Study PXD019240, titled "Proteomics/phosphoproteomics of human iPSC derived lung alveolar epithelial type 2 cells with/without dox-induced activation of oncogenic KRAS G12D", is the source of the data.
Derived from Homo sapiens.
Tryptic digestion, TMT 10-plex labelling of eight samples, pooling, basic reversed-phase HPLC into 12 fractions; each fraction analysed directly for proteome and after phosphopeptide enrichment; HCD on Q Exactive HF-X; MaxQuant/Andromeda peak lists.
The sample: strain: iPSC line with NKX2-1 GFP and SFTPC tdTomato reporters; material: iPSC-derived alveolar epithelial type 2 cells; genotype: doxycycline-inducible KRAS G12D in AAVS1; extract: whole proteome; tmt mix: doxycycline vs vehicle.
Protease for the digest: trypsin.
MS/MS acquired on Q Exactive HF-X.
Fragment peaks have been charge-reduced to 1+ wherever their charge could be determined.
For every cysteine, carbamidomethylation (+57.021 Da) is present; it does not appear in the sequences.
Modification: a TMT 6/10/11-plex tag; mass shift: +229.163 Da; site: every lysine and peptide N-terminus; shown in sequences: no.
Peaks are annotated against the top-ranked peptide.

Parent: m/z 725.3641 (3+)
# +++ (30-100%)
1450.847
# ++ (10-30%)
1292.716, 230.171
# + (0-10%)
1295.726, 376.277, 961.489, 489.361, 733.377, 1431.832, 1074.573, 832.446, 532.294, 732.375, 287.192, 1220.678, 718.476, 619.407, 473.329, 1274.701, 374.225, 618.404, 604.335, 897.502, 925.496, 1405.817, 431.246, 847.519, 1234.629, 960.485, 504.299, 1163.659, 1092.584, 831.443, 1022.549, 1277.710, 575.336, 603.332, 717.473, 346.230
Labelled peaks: y1 = 376.277, y2 = 473.329, b6 = 925.496, b7 = 1022.549, b9 = 1234.629, a6 = 897.502, whole tag = 230.171
Peptide call: RSPPEEPPDFCCPK
Match confidence: fairly high, 90%
Protein: NF-kappa-B essential modulator (IKBKG, Q9Y6K9)
Location: 386-399
Taxon: Homo sapiens